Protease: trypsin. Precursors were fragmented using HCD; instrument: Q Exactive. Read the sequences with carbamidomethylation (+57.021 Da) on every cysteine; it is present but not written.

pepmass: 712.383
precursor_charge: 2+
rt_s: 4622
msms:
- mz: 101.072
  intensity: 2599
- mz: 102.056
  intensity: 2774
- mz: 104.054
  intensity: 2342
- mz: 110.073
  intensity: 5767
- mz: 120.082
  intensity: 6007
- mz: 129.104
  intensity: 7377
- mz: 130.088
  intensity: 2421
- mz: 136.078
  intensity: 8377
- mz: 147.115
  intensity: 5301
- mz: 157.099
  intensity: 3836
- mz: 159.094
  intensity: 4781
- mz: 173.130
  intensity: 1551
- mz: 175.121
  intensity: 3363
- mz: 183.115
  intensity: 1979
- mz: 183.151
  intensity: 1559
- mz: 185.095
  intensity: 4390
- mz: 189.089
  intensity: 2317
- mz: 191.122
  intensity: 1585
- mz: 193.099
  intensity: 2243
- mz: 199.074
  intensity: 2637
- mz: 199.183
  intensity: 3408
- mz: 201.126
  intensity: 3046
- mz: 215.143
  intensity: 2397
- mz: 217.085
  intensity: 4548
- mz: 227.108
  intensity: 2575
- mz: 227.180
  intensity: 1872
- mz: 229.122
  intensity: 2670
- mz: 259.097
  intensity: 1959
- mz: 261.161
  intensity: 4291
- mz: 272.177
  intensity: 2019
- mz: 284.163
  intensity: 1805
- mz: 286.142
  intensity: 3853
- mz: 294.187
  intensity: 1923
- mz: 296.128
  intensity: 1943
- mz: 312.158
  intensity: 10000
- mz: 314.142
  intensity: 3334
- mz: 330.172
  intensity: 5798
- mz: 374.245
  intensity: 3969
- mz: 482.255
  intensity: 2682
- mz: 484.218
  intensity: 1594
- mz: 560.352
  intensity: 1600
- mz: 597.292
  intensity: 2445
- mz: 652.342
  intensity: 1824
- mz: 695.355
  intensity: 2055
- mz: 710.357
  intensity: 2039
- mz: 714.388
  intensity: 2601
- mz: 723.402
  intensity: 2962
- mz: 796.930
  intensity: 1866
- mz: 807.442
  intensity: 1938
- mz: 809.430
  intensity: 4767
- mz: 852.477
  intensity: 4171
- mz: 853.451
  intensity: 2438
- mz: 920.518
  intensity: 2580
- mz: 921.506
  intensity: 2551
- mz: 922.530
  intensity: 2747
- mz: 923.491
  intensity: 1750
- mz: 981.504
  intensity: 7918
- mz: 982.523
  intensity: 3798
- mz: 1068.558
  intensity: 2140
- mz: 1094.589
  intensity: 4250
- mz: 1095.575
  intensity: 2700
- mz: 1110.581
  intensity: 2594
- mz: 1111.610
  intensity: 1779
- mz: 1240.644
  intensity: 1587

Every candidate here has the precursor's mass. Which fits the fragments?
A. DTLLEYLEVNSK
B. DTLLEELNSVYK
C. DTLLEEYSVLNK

C - DTLLEEYSVLNK. Looking at matched b and y ions, we get 5 for A, 6 for B and 8 for C.

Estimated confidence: near certain
Marked peaks: {"E immonium": 102.056, "y1-H2O+": 129.104, "y1-NH3+": 130.088, "Y immonium": 136.078, "y1+": 147.115, "a2+": 189.089, "b2-H2O+": 199.074, "b2+": 217.085, "y2+": 261.161, "b3-H2O+": 312.158, "b3+": 330.172, "y3+": 374.245, "y8-H2O++": 482.255, "y5+": 560.352, "y6+": 723.402, "y8+": 981.504, "y9+": 1094.589}